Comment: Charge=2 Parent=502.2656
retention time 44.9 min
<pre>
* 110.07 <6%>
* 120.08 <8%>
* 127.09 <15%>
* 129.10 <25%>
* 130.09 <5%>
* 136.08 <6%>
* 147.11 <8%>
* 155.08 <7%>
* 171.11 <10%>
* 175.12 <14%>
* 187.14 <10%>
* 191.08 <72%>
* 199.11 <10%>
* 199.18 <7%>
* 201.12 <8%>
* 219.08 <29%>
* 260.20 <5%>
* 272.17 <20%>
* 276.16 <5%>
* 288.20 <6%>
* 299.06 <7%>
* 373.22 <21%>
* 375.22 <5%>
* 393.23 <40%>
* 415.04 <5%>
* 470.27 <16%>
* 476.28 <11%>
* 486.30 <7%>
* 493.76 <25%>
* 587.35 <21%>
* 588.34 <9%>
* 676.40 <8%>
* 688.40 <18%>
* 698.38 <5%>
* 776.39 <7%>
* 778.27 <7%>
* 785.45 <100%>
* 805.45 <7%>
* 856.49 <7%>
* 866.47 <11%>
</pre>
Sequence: M(+15.99)APTTIPTR
ID confidence: 99%
Formula: C42H74N12O14S; Monoisotopic mass: 1002.5168 Da; Error: -0.2 ppm; Backbone bonds with an ion: 7 of 8; Observed mass: 1002.517 Da; Stretches of unproven order: P7-T8
Ion assignments:
* 785.45 = y7
* 191.08 = a2
* 393.23 = y7 2+
* 219.08 = b2
* 373.22 = y3
* 587.35 = y5
* 688.40 = y6
* 470.27 = precursor-CH4SO 2+
* 175.12 = y1
* 171.11 = int. PT-CO
* 199.11 = int. PT
* 486.30 = y4
* 856.49 = y8
* 155.08 = b2-CH4SO

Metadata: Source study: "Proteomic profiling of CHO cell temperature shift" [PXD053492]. The sample is from Cricetulus griseus. Experimental condition: strain: CHO-K1 (monoclonal antibody producing); material: cells; medium: SFM-II; treatment: 37 °C (no shift). Digestion was done with trypsin. Fragmentation by HCD; spectra measured on Orbitrap Eclipse.